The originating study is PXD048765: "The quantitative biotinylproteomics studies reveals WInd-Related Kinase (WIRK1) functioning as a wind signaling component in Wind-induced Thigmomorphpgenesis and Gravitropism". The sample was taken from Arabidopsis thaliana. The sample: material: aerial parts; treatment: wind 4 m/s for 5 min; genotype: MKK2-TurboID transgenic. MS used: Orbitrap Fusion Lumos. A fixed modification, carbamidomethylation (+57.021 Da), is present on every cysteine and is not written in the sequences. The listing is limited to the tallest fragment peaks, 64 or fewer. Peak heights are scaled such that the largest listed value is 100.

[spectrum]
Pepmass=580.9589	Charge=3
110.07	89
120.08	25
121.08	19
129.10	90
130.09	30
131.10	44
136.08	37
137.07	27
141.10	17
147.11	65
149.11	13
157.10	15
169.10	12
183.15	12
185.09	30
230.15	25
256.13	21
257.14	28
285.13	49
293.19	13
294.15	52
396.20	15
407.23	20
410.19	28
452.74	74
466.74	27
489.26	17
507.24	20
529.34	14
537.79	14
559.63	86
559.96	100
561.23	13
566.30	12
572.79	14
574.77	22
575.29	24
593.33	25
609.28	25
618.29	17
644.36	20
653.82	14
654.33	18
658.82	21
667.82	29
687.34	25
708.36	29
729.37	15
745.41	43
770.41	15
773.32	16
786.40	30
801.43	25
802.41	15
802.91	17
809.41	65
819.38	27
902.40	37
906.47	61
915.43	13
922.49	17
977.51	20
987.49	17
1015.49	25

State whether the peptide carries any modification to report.
Affirmative: oxidation on M14.

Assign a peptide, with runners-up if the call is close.
HFGKYGEITDSVIM(ox)K - very high

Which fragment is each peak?
559.96 is precursor-64(3+)+i, 129.10 is y1-18, 110.07 is imm H, 559.63 is precursor-64(3+), 147.11 is y1, 809.41 is y7, 294.15 is y2, 285.13 is b2, 745.41 is y7-64, 136.08 is imm Y, 130.09 is y1-17, 708.36 is y6, 667.82 is b12(2+), 257.14 is a2, 410.19 is b7(2+), 819.38 is b7, 466.74 is b8(2+), 120.08 is imm F, 230.15 is y2-64, 609.28 is b11-18(2+), 593.33 is y5, 575.29 is precursor-17(3+), 574.77 is b10(2+), 658.82 is b12-18(2+), 644.36 is y6-64, 407.23 is y3, 618.29 is b11(2+), 922.49 is y8, 802.91 is y14(2+)+i, 802.41 is y14(2+), 770.41 is y14-64(2+), 529.34 is y5-64, 915.43 is b8-17

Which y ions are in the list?
y1, y2, y3, y5, y6, y7, y8 and y14.

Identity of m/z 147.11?
The ion y1 gives the peak at m/z 147.11; it corresponds to the last residue (K), charge 1+.